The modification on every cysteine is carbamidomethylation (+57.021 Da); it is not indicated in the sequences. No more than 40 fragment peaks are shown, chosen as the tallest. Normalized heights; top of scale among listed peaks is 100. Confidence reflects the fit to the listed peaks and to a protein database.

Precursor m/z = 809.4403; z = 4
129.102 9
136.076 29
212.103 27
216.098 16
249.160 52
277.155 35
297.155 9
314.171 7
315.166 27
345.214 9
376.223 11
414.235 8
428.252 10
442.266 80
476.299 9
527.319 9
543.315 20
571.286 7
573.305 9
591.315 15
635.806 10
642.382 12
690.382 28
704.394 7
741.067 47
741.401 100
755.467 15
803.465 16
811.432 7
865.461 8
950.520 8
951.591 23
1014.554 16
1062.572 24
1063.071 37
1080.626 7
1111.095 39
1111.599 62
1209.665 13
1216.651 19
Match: YIVSQVLPNPPQAVNNYKEEPVIVTPPTK
Confidence: almost certain
Elemental formula: C149H236N36O44 | Monoisotopic mass: 3233.7336 Da | Protein's organism: Homo sapiens
Peak labels: 129.102 y1-H2O; 136.076 imm(Y); 212.103 internal PN; 216.098 internal SQ; 249.160 a2; 277.155 b2; 297.155 internal PQA; 315.166 internal VSQ; 345.214 y3; 376.223 b3; 414.235 internal VSQV; 428.252 internal IVSQ; 442.266 y4; 476.299 y9 2+; 543.315 y5; 573.305 b5-H2O; 591.315 b5; 642.382 y6; 690.382 b6; 741.067 y20 3+; 741.401 y20 3+ M+1; 755.467 y7; 803.465 b7; 811.432 y22 3+; 951.591 y9; 1014.554 b9; 1062.572 y19 2+; 1063.071 y19 2+ M+1; 1080.626 y10; 1111.095 y20 2+; 1111.599 y20 2+ M+1; 1209.665 y11; 1216.651 y22 2+

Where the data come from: Biological source: Homo sapiens. Digestion enzyme: trypsin. Ion dissociation was performed by HCD.